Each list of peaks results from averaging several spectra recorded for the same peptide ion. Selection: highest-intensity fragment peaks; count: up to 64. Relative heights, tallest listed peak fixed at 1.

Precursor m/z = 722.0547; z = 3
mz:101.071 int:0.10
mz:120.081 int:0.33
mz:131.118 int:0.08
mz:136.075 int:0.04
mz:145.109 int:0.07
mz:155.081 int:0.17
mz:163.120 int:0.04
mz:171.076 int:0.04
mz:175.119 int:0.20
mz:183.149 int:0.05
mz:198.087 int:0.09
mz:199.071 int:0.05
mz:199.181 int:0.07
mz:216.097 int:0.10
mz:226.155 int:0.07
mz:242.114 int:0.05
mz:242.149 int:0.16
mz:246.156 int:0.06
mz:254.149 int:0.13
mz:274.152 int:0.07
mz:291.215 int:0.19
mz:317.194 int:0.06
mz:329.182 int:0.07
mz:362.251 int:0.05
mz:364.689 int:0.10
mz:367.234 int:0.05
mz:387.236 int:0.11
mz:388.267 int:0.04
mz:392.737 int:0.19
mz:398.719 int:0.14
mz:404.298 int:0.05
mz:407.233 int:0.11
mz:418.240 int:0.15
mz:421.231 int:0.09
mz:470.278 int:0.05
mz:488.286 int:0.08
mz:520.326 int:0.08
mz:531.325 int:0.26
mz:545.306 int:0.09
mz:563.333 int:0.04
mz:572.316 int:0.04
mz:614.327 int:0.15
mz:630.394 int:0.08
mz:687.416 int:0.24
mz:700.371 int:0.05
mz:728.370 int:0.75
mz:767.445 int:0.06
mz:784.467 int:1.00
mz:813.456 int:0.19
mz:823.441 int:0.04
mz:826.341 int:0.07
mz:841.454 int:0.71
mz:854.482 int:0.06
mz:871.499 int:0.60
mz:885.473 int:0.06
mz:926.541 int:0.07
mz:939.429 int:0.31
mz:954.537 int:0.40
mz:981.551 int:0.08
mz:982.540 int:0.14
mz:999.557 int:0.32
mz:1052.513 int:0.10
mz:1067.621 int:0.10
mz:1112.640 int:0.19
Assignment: [+144.1021]-ELTGS[+79.9663]NLLLQSPGVLTAAR (near certain, 98%)
Modifications: an iTRAQ 4-plex tag on the N-terminus and phosphorylation on S5
Formula: C88[13C]3H159N25[15N]O32P
Explained intensity: 78%
From protein: Protein EVI2A (Evi2a, P20934)
Stretches of unproven order: S5-N6
Peak assignments:
784.467	y8
728.370	b6-H3PO4
841.454	b7-H3PO4
871.499	y9
954.537	b8-H3PO4
999.557	y10
939.429	b7
531.325	y5
687.416	y7
175.119	y1
1112.640	y11
392.737	y8^2
155.081	internal-PG
242.149	internal-LQ
418.240	y4
614.327	b5-H3PO4
982.540	y10-NH3
254.149	internal-PGV
387.236	b2
101.071	Q immonium
216.097	internal-QS
1067.621	b9-H3PO4
1052.513	b8
198.087	internal-QS-H2O
545.306	b4
630.394	y6
981.551	y10-H2O
488.286	b3
329.182	internal-LQS
274.152	b1
826.341	b6
145.109	whole tag
246.156	y2
767.445	y8-NH3
317.194	y3
470.278	b3-H2O
242.114	internal-SPG
367.234	internal-PGVL

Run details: Source species: Mus musculus. Fragmentation type: HCD.